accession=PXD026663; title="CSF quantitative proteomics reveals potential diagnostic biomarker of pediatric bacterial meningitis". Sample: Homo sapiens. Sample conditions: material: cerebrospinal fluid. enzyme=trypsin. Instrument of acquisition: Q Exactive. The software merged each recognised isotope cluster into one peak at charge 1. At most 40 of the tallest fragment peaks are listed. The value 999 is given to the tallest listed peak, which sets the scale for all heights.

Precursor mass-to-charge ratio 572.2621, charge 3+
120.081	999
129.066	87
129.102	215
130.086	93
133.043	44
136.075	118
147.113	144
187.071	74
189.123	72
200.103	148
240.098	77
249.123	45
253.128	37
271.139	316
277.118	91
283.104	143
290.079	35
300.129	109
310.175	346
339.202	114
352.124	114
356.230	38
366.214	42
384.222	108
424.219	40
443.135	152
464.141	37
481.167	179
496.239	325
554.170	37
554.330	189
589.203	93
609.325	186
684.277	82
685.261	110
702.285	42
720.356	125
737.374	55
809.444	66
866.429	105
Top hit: [Carbamidomethyl]-QNC[Carbamidomethyl]ELFEQLGEYK [0.50]
Peak identities:
147.113  y1
310.175  y2
496.239  y4
609.325  y5
737.374  y6
866.429  y7
300.129  b2
589.203  b4
702.285  b5
129.102  y1-H2O
130.086  y1-NH3
720.356  y6-NH3
283.104  b2-NH3
443.135  b3-NH3
684.277  b5-H2O
685.261  b5-NH3
187.071  GE internal
249.123  FE-CO internal
277.118  FE internal
290.079  C[Carbamidomethyl]E internal
120.081  imm. F
133.043  imm. C(cam)
136.075  imm. Y